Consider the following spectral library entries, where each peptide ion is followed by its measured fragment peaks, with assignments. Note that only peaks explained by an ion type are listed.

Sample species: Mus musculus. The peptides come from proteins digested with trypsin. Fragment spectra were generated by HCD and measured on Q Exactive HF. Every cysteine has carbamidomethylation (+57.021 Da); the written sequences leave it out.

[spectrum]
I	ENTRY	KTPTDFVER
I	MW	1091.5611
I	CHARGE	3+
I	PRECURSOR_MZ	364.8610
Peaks
102.055(25) [immonium E]
120.081(999) [immonium F]
171.112(36) [int TP-CO]
175.118(259) [y1]
181.097(30) [int TP-H2O]
199.107(25) [int TP]
212.137(29) [b2-H2O]
229.117(24) [int VE]
230.149(74) [b2]
286.150(47) [y2-H2O]
287.135(56) [y2-NH3]
296.125(53) [int PTD-H2O]
304.161(517) [y2]
314.134(164) [int PTD]
403.228(441) [y3]
410.239(47) [b4-H2O]
415.183(47) [int TPTD]
461.204(50) [int PTDF]
525.264(53) [b5-H2O]
543.276(152) [b5]
550.296(151) [y4]
665.320(47) [y5]
672.330(51) [b6-H2O]
690.340(34) [b6]
Posterior probability: 99%